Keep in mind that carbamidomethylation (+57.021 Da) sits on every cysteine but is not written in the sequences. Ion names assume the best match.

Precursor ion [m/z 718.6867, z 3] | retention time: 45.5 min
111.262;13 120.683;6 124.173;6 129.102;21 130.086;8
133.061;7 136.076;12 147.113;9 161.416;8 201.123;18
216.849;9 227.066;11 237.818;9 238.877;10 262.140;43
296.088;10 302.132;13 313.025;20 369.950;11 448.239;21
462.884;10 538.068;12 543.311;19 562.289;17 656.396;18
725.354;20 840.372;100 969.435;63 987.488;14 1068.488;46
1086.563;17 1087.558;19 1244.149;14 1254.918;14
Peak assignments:
mz,ion
840.37,y7
969.44,y8
1068.49,y9
262.14,y2
448.24,y4
129.10,y1-18
725.35,y6
1087.56,b10 M+1
543.31,b5
201.12,int. IS
656.40,b6
1086.56,b10
562.29,y5
987.49,b9
302.13,int. SDV
136.08,immonium Y
147.11,y1
130.09,y1-17
Peptide matches: {"KISDVIEDSVVEDYNSVDK": "confident, 99%"}
Modifications: none
Molecular formula: C92H148N22O37
Precursor mass error: +0.3 ppm
Neutral mass: 2153.038 Da
Order not fixed by the main ion series: K1-V5, E7-S9, S16-V17

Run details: The sample analysed here came from Homo sapiens. Fragmentation type: HCD.